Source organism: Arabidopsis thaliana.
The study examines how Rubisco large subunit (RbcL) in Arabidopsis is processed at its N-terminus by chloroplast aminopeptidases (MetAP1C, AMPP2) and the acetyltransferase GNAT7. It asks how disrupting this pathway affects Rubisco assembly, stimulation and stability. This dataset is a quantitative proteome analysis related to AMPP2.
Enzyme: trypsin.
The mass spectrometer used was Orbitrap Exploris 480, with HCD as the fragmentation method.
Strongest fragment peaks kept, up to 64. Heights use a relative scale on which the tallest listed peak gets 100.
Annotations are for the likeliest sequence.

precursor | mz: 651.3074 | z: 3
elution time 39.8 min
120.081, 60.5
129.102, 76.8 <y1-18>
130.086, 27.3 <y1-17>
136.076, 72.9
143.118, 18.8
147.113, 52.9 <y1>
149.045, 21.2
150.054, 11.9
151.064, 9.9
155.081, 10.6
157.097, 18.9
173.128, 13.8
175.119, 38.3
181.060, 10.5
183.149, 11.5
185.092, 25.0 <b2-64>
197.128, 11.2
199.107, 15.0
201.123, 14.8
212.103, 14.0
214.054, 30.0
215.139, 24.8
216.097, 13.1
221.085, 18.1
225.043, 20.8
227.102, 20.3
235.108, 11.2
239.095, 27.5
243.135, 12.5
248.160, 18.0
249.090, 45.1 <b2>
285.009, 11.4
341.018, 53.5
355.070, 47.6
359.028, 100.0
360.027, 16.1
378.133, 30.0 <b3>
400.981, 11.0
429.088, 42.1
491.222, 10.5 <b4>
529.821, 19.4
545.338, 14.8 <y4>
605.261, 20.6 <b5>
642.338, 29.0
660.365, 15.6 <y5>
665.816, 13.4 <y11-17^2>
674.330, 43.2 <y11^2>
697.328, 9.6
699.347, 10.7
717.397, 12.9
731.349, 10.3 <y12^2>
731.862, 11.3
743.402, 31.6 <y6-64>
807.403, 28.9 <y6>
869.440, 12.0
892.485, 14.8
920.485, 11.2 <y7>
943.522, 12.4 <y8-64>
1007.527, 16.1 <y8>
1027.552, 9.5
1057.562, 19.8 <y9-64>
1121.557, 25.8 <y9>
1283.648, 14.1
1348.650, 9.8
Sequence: TM[Oxidation]EINPENSIM[Oxidation]DELRK, firm
PTMs: oxidation on M2 and oxidation on M11 | Chemical formula: C79H134N22O31S2 | Intensity explained: 35% | Residues the ladder does not order: T1-M2, P6-E7, E13-R15